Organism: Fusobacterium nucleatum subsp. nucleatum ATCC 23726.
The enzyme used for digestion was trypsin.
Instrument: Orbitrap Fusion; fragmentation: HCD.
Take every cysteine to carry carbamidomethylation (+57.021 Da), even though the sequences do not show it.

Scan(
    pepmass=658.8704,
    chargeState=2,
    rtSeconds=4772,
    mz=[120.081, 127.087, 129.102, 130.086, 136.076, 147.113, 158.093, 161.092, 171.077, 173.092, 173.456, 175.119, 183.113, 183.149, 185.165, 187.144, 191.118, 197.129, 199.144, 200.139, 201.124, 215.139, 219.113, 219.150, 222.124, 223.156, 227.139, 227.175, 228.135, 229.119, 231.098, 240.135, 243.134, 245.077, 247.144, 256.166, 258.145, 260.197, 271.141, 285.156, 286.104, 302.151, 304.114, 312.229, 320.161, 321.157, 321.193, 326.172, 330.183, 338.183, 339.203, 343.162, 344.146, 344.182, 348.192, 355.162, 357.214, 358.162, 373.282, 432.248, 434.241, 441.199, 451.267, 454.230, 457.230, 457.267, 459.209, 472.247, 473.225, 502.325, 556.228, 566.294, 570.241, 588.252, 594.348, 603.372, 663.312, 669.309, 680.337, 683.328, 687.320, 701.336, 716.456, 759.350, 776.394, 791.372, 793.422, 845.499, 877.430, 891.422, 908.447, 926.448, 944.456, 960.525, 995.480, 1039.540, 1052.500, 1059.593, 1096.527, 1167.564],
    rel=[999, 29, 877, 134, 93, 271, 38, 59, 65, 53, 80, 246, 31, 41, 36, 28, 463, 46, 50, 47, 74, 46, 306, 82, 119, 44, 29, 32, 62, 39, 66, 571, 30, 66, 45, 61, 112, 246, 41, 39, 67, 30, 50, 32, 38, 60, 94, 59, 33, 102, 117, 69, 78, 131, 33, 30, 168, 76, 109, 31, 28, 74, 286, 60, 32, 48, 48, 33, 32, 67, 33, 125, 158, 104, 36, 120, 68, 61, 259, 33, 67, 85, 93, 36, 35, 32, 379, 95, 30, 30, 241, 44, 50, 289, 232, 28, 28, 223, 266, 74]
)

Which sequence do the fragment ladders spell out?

For precursor m/z 658.8704 and charge 2+: neutral mass 1315.726 Da.

In the y series, reading runs from the C-terminus and begins at water plus a proton (19.018):
y1 147.113: +128.095 = K
y2 260.197: +113.084 = L/I
y3 373.282: +113.085 = L/I
y4 502.325: +129.043 = E
y5 603.372: +101.047 = T
y6 716.456: +113.084 = L/I
y7 845.499: +129.043 = E
y8 960.525: +115.026 = D
y9 1059.593: +99.068 = V
From the final y ion to the whole peptide (MH+): 257.14 = a gap consistent with E + K, or R + T

b series, N-terminal end first, starting from the mass of a proton (1.007):
b2 258.145: +257.138 = a gap consistent with E + K, or R + T
b3 357.214: +99.069 = V
b ion 944.456: +587.242 = a gap, not read here
MH+ minus water minus the last b ion: 354.27 = a gap, not read here

From these steps alone: [gap 257.138]VDELTELLK. L = Leu or Ile.

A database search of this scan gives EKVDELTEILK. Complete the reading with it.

257.138 = EK (calculated 257.138)
Its calculated mass is 1315.723 Da, and the precursor gives 1315.726.

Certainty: near certain, 99%
Assigned peaks:
147.113 y1+ +K
260.197 y2+ +L
373.282 y3+ +I
502.325 y4+ +E
603.372 y5+ +T
716.456 y6+ +L
845.499 y7+ +E
960.525 y8+ +D
1059.593 y9+ +V
594.348 y10++ +K
258.145 b2+ +EK
357.214 b3+ +V
944.456 b8+
129.102 y1-H2O+
130.086 y1-NH3+
240.135 b2-H2O+
339.203 b3-H2O+
454.230 b4-H2O+
926.448 b8-H2O+
1039.540 b9-H2O+
326.172 int ELT-H2O
344.146 int VDE
344.182 int ELT
358.162 int DEL
457.230 int VDEL
457.267 int LTEI
459.209 int DELT
473.225 int ELTE
Probable co-eluting peptide: FATSDLNDLYR (2+), giving y1+ 175.119, b2+ 219.113, b3+ 320.161, y2+ 338.183, y3+ 451.267, y4+ 566.294, y5+ 680.337, y6+ 793.422, y7+ 908.447, y8+ 995.480, y9+ 1096.527, y10+ 1167.564